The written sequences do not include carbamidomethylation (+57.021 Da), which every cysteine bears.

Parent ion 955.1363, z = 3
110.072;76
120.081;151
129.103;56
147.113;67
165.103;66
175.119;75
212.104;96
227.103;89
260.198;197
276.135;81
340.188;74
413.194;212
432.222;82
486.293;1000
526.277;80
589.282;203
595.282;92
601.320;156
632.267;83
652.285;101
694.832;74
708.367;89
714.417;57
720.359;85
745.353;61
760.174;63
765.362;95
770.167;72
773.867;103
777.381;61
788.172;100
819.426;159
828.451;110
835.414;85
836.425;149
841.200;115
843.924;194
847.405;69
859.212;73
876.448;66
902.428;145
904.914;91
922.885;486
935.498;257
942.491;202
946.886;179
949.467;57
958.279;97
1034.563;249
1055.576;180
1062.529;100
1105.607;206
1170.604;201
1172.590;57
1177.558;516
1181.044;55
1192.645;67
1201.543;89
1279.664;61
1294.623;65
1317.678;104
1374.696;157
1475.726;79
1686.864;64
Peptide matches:
#1 FQHIGHVGWDPNTGFDLNNLDPELK, 0.99
PTMs: none
Chemical formula: C130H187N35O39
Theoretical neutral mass: 2862.3725 Da
Precursor error: +5.1 ppm
Matched intensity: 62%
Protein: Actin nucleation-promoting factor WASL (WASL, O00401)
Residues: 209-233
Species: Homo sapiens
What each peak is: 147.11 (y1+ +K), 260.20 (y2+ +L), 486.29 (y4+ +PE), 601.32 (y5+ +D), 828.45 (y7+ +NL), 942.49 (y8+ +N), 1055.58 (y9+ +L), 1170.60 (y10+ +D), 1317.68 (y11+ +F), 1374.70 (y12+ +G), 843.92 (y15++ +PNT), 1294.62 (y23++), 276.14 (b2+ +FQ), 413.19 (b3+ +H), 526.28 (b4+ +I), 720.36 (b6+ +GH), 819.43 (b7+ +V), 876.45 (b8+ +G), 1062.53 (b9+ +W), 1177.56 (b10+ +D), 589.28 (b10++), 694.83 (b12++ +PN), 745.35 (b13++ +T), 773.87 (b14++ +G), 847.41 (b15++ +F), 904.91 (b16++ +D), 129.10 (y1-H2O+), 835.41 (y15-NH3++), 1181.04 (b21-NH3++), 949.47 (precursor-NH3+++), 212.10 (int. PN), 227.10 (int. PE), 340.19 (int. PEL), 632.27 (int. PNTGFD), 110.07 (imm H), 120.08 (imm F)

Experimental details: Sample origin: Homo sapiens. Fragmentation: HCD.